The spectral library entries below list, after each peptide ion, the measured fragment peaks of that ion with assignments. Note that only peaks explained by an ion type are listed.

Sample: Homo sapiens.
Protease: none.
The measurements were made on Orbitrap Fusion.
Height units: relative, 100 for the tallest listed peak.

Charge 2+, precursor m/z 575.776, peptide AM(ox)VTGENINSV
(832.385, 100) = b8
(187.107, 78) = y2-H2O
(719.300, 70) = b7
(219.080, 57) = b2
(946.435, 57) = b9
(86.096, 52) = imm(L/I)
(546.288, 52) = y5
(605.260, 50) = b6
(205.118, 45) = y2
(318.147, 32) = b3
(567.263, 19) = precursor-NH3^2
(118.086, 12) = y1
Estimated probability: 99%

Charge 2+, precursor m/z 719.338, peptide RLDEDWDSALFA
(1201.549, 100) = b10
(1348.618, 56) = b11
(1088.465, 40) = b9
(1437.665, 34) = precursor
(237.123, 18) = y2
(120.080, 17) = imm(F)
(1173.550, 13) = a10
(930.395, 12) = b7
(629.290, 12) = b5
(999.418, 8) = b8-H2O
(1017.428, 6) = b8
(1060.473, 5) = a9
(815.361, 5) = b6
(710.331, 4) = precursor-H2O^2
(612.257, 3) = b5-NH3
(544.735, 3) = b9^2
(535.730, 3) = b9-H2O^2
(514.260, 2) = b4
(500.213, 2) = b8-H2O^2
(385.219, 2) = b3
Estimated probability: 99%

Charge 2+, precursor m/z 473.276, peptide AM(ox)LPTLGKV
(945.544, 100) = precursor
(614.387, 33) = y6
(727.471, 24) = y7
(219.080, 19) = b2
(332.164, 8) = b3
(303.203, 5) = y3
(828.464, 5) = b8
(497.308, 4) = int PTLGK
(86.096, 4) = imm(L/I)
(155.081, 3) = b2-CH4SO
(416.287, 3) = y4
(294.181, 3) = int LPT-H2O
(643.348, 3) = b6
(246.181, 3) = y2
(84.081, 3) = imm(K-NH3)
(312.192, 2) = int LPT
(517.334, 2) = y5
(874.507, 2) = y8
(268.166, 2) = b3-CH4SO
(700.368, 2) = b7
(596.377, 2) = y6-H2O
(369.213, 1) = int PTLG
(299.208, 1) = int LGK
(709.457, 1) = y7-H2O
Estimated probability: 99%

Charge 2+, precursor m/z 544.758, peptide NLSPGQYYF
(136.077, 100) = imm(Y)
(760.369, 52) = b7
(774.352, 46) = y6
(166.087, 46) = y1
(923.434, 43) = b8
(120.081, 33) = imm(F)
(228.136, 27) = b2
(283.142, 25) = int PGQ
(86.097, 24) = imm(L/I)
(329.152, 19) = y2
(597.306, 18) = b6
(200.141, 17) = a2
(861.385, 16) = y7
(173.130, 13) = int LS-CO
(906.411, 13) = b8-NH3
(101.072, 12) = imm(Q)
(84.045, 11) = imm(Q-NH3)
(315.169, 10) = b3
(743.344, 10) = b7-NH3
(446.208, 8) = int PGQY
(211.109, 8) = b2-NH3
(492.217, 6) = y3
(742.355, 5) = b7-H2O
(905.416, 5) = b8-H2O
(201.125, 4) = int LS
(183.113, 4) = int LS-H2O
(580.277, 4) = b6-NH3
(370.174, 4) = int SPGQ
(327.135, 3) = int YY
(579.292, 3) = b6-H2O
Estimated probability: 99%

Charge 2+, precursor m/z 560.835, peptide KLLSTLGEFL
(1120.670, 100) = precursor
(120.081, 72) = imm(F)
(86.097, 69) = imm(L/I)
(842.505, 59) = b8
(989.573, 49) = b9
(132.103, 32) = y1
(279.172, 25) = y2
(199.182, 17) = int LL-CO
(84.081, 15) = imm(K-NH3)
(656.439, 13) = b6
(227.177, 11) = int LL
(495.291, 10) = b9^2
(766.401, 7) = y7
(543.356, 7) = b5
(355.272, 7) = b3
(824.491, 6) = b8-H2O
(102.055, 6) = imm(E)
(961.577, 5) = a9
(713.458, 5) = b7
(84.044, 4) = imm(E-H2O)
(879.498, 4) = y8
(337.264, 4) = b3-H2O
(447.222, 3) = y4-H2O
(187.072, 3) = int GE
Estimated probability: 99%

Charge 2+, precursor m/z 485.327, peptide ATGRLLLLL
(725.466, 100) = b7
(838.551, 88) = b8
(969.644, 63) = precursor
(612.383, 32) = b6
(697.472, 29) = a7
(132.101, 19) = y1
(245.186, 15) = y2
(810.554, 14) = a8
(584.389, 13) = a6
(386.215, 9) = b4
(499.299, 7) = b5
(471.303, 6) = a5
(797.566, 5) = y7
(410.774, 4) = b8-H2O^2
(227.175, 4) = y2-H2O
(173.092, 3) = b2
(898.603, 3) = y8
(358.269, 3) = y3
(369.188, 3) = b4-NH3
(363.237, 2) = b7^2
Estimated probability: 98%